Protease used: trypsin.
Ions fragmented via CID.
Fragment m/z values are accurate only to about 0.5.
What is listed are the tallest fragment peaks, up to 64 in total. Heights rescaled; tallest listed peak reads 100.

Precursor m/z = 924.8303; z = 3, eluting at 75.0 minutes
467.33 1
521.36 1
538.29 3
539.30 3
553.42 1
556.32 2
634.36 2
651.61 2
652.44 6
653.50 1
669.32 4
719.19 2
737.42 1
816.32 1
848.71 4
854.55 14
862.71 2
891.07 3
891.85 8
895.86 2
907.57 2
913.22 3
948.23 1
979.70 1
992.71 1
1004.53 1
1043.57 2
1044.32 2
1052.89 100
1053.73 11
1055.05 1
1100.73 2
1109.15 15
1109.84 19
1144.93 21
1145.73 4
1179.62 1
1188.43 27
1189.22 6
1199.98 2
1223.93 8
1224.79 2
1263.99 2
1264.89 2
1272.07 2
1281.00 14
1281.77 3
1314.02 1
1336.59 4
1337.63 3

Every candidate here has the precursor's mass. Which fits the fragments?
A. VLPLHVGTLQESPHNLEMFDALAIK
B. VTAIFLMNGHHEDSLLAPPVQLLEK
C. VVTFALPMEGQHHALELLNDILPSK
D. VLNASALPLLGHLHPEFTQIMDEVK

Result: D, VLNASALPLLGHLHPEFTQIMDEVK.

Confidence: 99%
Peak assignments:
m/z 1052.89: y18++
m/z 1188.43: y21++
m/z 1144.93: y20++
m/z 1109.15: y19++
m/z 1281.00: y23++
m/z 891.85: y24+++
m/z 1223.93: y22++
m/z 652.44: b7-NH3
m/z 669.32: b7
m/z 1336.59: y11
m/z 891.07: y15++
m/z 538.29: b6-H2O
m/z 1337.63: y11 isotope
m/z 719.19: b14++
m/z 556.32: b6
m/z 1043.57: y18-H2O++
m/z 653.50: b7-NH3 isotope